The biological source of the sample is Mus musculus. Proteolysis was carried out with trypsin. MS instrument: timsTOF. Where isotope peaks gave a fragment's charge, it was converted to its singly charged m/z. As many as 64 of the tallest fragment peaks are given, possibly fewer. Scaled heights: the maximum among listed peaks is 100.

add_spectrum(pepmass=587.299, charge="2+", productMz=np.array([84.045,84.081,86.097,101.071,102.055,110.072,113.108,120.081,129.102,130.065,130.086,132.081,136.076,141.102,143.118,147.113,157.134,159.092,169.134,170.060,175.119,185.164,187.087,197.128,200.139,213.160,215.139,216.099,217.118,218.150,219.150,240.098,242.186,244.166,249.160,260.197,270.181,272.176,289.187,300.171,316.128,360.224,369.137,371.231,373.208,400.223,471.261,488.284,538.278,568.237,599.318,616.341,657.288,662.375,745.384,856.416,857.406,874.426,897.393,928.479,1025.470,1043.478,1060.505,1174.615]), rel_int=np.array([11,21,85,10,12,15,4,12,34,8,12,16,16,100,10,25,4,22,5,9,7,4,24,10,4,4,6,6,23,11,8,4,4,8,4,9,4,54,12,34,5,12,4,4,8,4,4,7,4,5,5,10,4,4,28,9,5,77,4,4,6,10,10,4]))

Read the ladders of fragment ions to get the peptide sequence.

With a charge of 2+, the precursor at m/z 587.299 amounts to 1172.583 Da as a neutral molecule.

Starting from water plus a proton (19.018), the y series reads from the C-terminus:
y1 147.113: +128.095 = K
y2 218.150: +71.037 = A
y3 289.187: +71.037 = A
y4 360.224: +71.037 = A
y5 488.284: +128.060 = Q
y6 616.341: +128.057 = Q
y7 745.384: +129.043 = E
y8 874.426: +129.042 = E
y9 1060.505: +186.079 = W
Delta mass, final y ion to intact peptide (MH+): 113.09 = L/I

LWEEQQAAAK, calculated mass 1172.583 Da, is the peptide that was matched. The masses do not tell L from I, so that choice is not read from the ladders.

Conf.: high, 99%
Labelled peaks: {"y1": 147.113, "y2": 218.150, "y3": 289.187, "y4": 360.224, "y5": 488.284, "y6": 616.341, "y7": 745.384, "y8": 874.426, "y9": 1060.505, "b2": 300.171, "y1-H2O": 129.102, "y1-NH3": 130.086, "y2-H2O": 200.139, "y5-NH3": 471.261, "y6-NH3": 599.318, "y8-H2O": 856.416, "y8-NH3": 857.406, "y9-NH3": 1043.478, "a2": 272.176, "int WE": 316.128, "imm(E-H2O)": 84.045, "imm(K-NH3)": 84.081, "imm(L/I)": 86.097, "imm(Q)": 101.071, "imm(E)": 102.055, "imm(W)": 159.092}